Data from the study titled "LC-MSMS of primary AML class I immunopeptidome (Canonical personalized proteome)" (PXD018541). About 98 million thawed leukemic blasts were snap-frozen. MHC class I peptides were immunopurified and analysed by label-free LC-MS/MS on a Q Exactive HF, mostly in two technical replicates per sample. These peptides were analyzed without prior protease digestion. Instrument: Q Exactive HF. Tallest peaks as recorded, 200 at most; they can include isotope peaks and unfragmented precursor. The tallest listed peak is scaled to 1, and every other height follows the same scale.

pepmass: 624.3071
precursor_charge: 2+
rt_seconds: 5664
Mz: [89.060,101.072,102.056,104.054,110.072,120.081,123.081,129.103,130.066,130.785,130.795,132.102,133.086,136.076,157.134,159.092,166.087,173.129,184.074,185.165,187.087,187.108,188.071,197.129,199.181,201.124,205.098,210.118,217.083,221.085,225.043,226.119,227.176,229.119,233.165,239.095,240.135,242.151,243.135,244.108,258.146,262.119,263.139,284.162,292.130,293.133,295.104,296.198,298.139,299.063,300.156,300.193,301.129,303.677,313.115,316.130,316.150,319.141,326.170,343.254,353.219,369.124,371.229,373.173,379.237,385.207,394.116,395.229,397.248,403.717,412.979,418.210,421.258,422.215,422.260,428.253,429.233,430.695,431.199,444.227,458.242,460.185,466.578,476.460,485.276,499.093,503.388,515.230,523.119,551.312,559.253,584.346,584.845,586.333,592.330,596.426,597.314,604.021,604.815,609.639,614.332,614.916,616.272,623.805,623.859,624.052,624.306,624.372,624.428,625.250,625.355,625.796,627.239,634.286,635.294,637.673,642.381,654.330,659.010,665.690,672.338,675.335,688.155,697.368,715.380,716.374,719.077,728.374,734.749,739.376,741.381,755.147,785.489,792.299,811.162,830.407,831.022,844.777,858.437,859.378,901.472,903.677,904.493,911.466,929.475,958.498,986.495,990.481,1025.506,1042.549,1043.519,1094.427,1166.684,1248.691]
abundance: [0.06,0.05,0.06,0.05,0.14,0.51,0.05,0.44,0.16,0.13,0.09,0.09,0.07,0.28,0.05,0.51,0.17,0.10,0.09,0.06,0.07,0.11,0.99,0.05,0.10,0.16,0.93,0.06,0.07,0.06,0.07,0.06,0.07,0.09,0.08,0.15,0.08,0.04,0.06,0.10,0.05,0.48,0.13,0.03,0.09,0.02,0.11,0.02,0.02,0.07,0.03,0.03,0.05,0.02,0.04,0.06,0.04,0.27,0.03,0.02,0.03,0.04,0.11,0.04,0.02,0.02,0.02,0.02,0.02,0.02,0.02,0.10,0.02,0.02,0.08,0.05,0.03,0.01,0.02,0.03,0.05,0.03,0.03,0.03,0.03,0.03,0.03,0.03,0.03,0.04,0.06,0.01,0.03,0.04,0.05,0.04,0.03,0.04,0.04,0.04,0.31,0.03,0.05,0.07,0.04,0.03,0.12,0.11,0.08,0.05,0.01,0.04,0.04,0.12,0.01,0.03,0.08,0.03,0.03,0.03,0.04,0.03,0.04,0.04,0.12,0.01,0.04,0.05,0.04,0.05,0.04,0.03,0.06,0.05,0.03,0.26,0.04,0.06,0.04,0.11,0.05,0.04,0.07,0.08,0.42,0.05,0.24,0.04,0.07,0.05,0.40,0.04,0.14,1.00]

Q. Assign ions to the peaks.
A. y1 +W = 205.098; y2 +G = 262.119; y3 +G = 319.141; y4 +V = 418.210; y6 +TD = 634.286; b2 +KE = 258.146; b3 +I = 371.229; b4 +G = 428.253; b5 +W = 614.332; b6 +T = 715.380; b7 +D = 830.407; b8 +V = 929.475; b9 +G = 986.495; b10 +G = 1043.519; y1-H2O = 187.087; y2-H2O = 244.108; y3-H2O = 301.129; y5-H2O = 515.230; y6-H2O = 616.272; y8-H2O = 859.378; b2-H2O = 240.135; b3-H2O = 353.219; b6-H2O = 697.368; b8-H2O = 911.466; b10-H2O = 1025.506; a5 = 586.333; a9 = 958.498; parent²⁺ = 624.306; internal TDV-H2O = 298.139; internal EIG = 300.156; internal TDV = 316.150; internal TDVG = 373.173; internal IGWT = 458.242; internal GWTD = 460.185; immonium E = 102.056; immonium W = 159.092; y6 13C = 635.294

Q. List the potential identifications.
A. KEIGWTDVGGW
Confidence in the match: 0.99

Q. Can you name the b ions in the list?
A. b2, b3, b4, b5, b6, b7, b8, b9 and b10.